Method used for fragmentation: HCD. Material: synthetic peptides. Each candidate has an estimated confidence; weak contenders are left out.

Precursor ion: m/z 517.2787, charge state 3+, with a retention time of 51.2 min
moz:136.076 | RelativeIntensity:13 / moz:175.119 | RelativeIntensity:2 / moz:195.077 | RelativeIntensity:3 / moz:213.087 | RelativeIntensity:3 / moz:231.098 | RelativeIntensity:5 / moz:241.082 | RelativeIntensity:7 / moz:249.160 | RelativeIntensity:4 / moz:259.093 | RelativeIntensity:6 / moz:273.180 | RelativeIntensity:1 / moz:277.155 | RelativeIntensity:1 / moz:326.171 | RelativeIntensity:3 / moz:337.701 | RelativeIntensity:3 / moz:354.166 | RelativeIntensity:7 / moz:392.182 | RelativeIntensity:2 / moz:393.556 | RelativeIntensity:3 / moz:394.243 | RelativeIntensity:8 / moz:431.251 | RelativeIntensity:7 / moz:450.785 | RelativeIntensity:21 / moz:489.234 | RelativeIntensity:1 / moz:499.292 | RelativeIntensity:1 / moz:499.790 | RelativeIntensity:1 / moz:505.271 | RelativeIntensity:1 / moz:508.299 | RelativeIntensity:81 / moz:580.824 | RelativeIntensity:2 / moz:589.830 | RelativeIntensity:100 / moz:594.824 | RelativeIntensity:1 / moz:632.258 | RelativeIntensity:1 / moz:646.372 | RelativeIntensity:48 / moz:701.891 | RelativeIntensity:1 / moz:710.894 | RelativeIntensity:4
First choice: EELYDLLETLRR (0.99)
Elemental formula: C68H112N18O23
Intensity explained: 96%
Precursor neutral mass: 1548.814 Da
Order not shown by the fragments: T9-R11
Identified fragments: 175.119 y1, 273.180 y4²⁺, 337.701 y5²⁺, 394.243 y6²⁺, 450.785 y7²⁺, 508.299 y8²⁺, 589.830 y9²⁺, 393.556 y9³⁺, 646.372 y10²⁺, 431.251 y10³⁺, 710.894 y11²⁺, 259.093 b2, 499.292 y8-H2O²⁺, 499.790 y8-NH3²⁺, 580.824 y9-H2O²⁺, 701.891 y11-H2O²⁺, 241.082 b2-H2O, 354.166 b3-H2O, 632.258 b5-H2O, 231.098 a2, 249.160 internal-LY-CO, 277.155 internal-LY, 392.182 internal-LYD, 136.076 imm(Y)